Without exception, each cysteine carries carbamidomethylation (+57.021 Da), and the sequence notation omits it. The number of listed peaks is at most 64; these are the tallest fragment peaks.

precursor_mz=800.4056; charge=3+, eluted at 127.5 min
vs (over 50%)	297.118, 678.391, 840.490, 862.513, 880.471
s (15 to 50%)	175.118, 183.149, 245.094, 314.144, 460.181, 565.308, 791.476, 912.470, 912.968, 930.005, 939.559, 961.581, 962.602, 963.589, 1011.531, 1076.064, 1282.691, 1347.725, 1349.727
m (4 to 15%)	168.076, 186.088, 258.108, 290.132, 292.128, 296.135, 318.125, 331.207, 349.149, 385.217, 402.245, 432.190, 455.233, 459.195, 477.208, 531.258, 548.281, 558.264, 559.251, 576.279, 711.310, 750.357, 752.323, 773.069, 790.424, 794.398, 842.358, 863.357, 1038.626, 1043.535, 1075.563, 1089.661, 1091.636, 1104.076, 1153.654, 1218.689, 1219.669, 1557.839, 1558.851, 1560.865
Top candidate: no peptide assigned

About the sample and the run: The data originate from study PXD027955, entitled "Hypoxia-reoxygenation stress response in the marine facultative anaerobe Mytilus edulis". Sample: Mytilus edulis. Sample conditions: material: digestive gland mitochondria; extract: phosphoprotein enrichment; treatment: normoxic control. Proteolytic enzyme: trypsin. Analysis was carried out on Q Exactive.